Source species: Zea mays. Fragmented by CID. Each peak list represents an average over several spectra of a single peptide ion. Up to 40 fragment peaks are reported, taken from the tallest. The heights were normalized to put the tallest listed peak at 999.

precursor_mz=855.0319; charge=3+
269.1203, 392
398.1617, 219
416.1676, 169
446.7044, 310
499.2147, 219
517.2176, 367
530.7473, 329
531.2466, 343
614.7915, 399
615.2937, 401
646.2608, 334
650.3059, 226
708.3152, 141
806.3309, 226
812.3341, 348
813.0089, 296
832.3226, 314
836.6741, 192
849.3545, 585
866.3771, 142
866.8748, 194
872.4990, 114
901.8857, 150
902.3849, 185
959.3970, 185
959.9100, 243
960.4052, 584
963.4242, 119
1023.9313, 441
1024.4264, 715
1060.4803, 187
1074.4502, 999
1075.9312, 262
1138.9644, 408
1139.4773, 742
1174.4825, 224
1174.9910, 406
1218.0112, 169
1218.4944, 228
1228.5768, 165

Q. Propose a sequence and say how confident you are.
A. {"GASAETEDADMADAPAPAPM[Oxidation]EEDKK": 0.99}

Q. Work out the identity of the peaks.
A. {"269.1203": "b(4)-H2O", "398.1617": "b(5)-H2O", "416.1676": "b(5)", "446.7044": "y(7)^2+", "499.2147": "b(6)-H2O", "517.2176": "b(6)", "530.7473": "y(9)^2+", "531.2466": "y(9)^2+ isotope", "614.7915": "y(11)^2+", "615.2937": "y(11)^2+ isotope", "646.2608": "b(7)", "650.3059": "y(12)^2+", "812.3341": "y(23)^3+", "832.3226": "b(9)", "849.3545": "p-NH3^3+", "866.3771": "y(16)^2+", "866.8748": "y(16)^2+ isotope", "901.8857": "y(17)^2+", "902.3849": "y(17)^2+ isotope", "959.3970": "y(18)^2+", "959.9100": "y(18)^2+ isotope", "963.4242": "y(8)", "1023.9313": "y(19)^2+", "1024.4264": "y(19)^2+ isotope", "1060.4803": "y(9)", "1074.4502": "y(20)^2+", "1138.9644": "y(21)^2+", "1139.4773": "y(21)^2+ isotope", "1174.4825": "y(22)^2+", "1174.9910": "y(22)^2+ isotope", "1218.0112": "y(23)^2+", "1218.4944": "y(23)^2+ isotope", "1228.5768": "y(11)"}